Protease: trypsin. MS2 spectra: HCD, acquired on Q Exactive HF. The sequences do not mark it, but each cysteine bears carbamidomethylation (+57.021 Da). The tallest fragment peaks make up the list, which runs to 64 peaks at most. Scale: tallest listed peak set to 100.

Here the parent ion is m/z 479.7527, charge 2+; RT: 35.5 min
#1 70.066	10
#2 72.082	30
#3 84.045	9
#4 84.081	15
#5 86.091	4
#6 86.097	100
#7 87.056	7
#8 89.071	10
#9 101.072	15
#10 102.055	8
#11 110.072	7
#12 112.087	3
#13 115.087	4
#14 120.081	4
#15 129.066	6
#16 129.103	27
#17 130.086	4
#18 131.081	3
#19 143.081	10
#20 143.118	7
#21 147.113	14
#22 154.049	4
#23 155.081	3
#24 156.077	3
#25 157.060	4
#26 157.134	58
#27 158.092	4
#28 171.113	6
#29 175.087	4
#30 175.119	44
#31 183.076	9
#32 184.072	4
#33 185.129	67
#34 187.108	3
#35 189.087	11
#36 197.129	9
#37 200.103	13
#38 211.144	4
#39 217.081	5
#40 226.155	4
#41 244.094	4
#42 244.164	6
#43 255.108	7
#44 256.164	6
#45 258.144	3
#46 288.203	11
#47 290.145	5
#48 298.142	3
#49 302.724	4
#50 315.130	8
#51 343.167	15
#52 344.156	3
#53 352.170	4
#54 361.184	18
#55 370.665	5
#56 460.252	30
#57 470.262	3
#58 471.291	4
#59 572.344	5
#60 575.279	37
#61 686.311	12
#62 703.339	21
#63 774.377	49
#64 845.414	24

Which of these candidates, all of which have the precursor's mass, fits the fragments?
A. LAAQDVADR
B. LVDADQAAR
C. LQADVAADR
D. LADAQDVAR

LAAQDVADR, labeled A. Matched b and y ions: 11 for A, 2 for B, 4 for C and 5 for D.

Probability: 0.99
Labelled peaks:
| m/z | ion |
|---|---|
| 175.12 | y(1) |
| 290.15 | y(2) |
| 361.18 | y(3) |
| 460.25 | y(4) |
| 575.28 | y(5) |
| 703.34 | y(6) |
| 352.17 | y(6)^2 |
| 774.38 | y(7) |
| 845.41 | y(8) |
| 185.13 | b(2) |
| 256.16 | b(3) |
| 158.09 | y(1)-17 |
| 344.16 | y(3)-17 |
| 686.31 | y(6)-17 |
| 157.13 | a(2) |
| 115.09 | int(AA-28) |
| 143.08 | int(AA) |
| 143.12 | int(VA-28) |
| 171.11 | int(VA) |
| 200.10 | int(AQ) |
| 244.09 | int(QD) |
| 315.13 | int(AQD) |
| 72.08 | V immonium |
| 84.05 | Q-17 immonium |
| 86.10 | L/I immonium |
| 101.07 | Q immonium |
| 112.09 | R-17 immonium |